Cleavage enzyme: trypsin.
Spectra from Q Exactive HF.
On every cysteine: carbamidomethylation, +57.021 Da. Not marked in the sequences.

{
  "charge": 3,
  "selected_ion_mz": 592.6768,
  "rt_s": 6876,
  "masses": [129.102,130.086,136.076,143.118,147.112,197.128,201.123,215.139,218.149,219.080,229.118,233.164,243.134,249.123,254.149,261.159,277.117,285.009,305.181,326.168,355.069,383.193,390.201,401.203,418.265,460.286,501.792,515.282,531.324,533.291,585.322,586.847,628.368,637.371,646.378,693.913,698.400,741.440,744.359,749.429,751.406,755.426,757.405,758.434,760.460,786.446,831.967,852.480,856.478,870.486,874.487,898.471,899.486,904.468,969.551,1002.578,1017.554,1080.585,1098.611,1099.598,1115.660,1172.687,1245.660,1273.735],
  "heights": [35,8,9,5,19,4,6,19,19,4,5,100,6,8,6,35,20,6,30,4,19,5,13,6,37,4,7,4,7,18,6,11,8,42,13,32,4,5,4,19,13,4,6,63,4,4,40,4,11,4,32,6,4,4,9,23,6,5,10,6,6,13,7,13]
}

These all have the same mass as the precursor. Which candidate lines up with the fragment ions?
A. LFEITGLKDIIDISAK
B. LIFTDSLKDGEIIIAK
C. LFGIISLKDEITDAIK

Candidate A.

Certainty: 0.99
Annotated peaks: y1 147.112; y2 218.149; y3 305.181; y4 418.265; y5 533.291; y6 646.378; y8 874.487; y9 1002.578; y9++ 501.792; y10 1115.660; y11 1172.687; y11++ 586.847; y12 1273.735; y12++ 637.371; y13++ 693.913; y14++ 758.434; y15++ 831.967; b2 261.159; b3 390.201; b9 1017.554; y1-H2O 129.102; y1-NH3 130.086; y2-NH3 201.123; y5-H2O 515.282; y6-H2O 628.368; y8-H2O 856.478; y14-H2O++ 749.429; a2 233.164; internal IT-H2O 197.128; internal IT 215.139; internal DI 229.118; internal EI 243.134; internal FE-CO 249.123; internal FE 277.117; internal EITG 401.203
Probably mixed in: AM(ox)VPLSEMFGYATALR, charge 3, m/z 591.63; its peaks: b2 219.080; y4 460.286; y5 531.324; b7 744.359; y7 751.406; y8 898.471